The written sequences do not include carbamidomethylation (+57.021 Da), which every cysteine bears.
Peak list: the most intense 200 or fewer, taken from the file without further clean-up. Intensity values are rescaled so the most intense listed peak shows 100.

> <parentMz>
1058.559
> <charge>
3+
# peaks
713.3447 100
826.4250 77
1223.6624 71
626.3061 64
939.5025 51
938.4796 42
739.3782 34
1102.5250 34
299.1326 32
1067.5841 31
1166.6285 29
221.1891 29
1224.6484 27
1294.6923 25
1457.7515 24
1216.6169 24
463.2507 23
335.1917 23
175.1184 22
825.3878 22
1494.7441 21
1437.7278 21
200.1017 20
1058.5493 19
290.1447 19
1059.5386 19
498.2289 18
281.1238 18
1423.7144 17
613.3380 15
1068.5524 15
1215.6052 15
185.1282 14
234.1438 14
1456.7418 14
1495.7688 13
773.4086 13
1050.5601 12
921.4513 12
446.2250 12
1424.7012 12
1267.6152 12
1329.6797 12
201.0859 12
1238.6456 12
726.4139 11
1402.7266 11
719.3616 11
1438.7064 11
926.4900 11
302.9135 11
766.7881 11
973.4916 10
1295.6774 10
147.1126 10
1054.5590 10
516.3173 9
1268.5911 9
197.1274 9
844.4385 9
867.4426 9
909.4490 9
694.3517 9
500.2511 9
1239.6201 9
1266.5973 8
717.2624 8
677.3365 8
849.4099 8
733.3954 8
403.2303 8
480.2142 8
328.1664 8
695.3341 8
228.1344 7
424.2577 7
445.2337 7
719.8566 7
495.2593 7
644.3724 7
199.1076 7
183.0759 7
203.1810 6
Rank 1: AQPSNPVMLPTM(+15.99)IGLLAEAGVQLLSYQTSK - near certain, 99%
Mods: oxidation on M12 | Monoisotopic mass: 3172.6512 Da | Matched intensity: 59% | Backbone bonds with an ion: 18 of 29 | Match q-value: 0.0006 | Protein match: D-3-phosphoglycerate dehydrogenase (Phgdh, G3HP75) | Species: Cricetulus griseus | Precursor neutral mass: 3172.655 Da
Labelled peaks:
- y1, 147.1126
- b2-NH3, 183.0759
- LA internal, 185.1282
- PV internal, 197.1274
- PT internal, 199.1076
- b2, 200.1017
- AE internal, 201.0859
- VQ internal, 228.1344
- y2, 234.1438
- PSN-H2O internal, 281.1238
- PSN internal, 299.1326
- PVM internal, 328.1664
- y3, 335.1917
- y4-H2O, 445.2337
- y4-NH3, 446.2250
- y4, 463.2507
- b5-H2O, 480.2142
- b5, 498.2289
- y5, 626.3061
- b7, 694.3517
- y6-H2O, 695.3341
- y6, 713.3447
- y14-NH3^2+, 739.3782
- b8, 825.3878
- y7, 826.4250
- b9-NH3, 921.4513
- b9, 938.4796
- y8, 939.5025
- y9-NH3, 1050.5601
- prec^3+, 1058.5493
- y9, 1067.5841
- y10, 1166.6285
- y11, 1223.6624
- b12-NH3, 1266.5973
- y12, 1294.6923
- y13, 1423.7144

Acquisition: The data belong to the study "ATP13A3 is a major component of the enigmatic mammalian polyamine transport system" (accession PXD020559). Biological source: Cricetulus griseus. Experimental condition: strain: CHO cells; material: cells; extract: membrane fraction. Digestion: trypsin. The measurements were made on Q Exactive HF. Where isotope peaks gave a fragment's charge, it was converted to its singly charged m/z.